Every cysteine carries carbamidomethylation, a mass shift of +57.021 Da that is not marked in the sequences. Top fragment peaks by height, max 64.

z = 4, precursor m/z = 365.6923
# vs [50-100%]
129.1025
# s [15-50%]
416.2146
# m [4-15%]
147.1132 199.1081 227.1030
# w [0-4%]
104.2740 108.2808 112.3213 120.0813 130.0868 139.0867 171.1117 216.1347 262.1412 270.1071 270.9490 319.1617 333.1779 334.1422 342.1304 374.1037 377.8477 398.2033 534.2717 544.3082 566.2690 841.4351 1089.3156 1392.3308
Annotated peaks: y1 147.11 | y2 262.14 | y3 319.16 | y4 416.21 | y5 544.31 | y10^2 566.27 | y10^3 377.85 | y1-H2O 129.10 | y1-NH3 130.09 | y4-H2O 398.20 | y10-CH4SO^2 534.27 | int. PGD 270.11 | int. PED 342.13
Proposed peptides:
1) ISKPEDM(ox)VKPGDK (0.99)
Modifications: oxidation on M7; Precursor error: +0.9 ppm; Explained intensity: 76%; Cleavages seen: 6 of 12; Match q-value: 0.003; Source protein: Cytidylate kinase (cmk, S6A0W4); Protein positions: 554-566; Order taken from the database: I1-K3, P4-V8

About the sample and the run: Recorded for this sample: organism: Treponema pedis; material: cell pellet. Peptides were generated by digestion with trypsin. Instrument used: Q Exactive.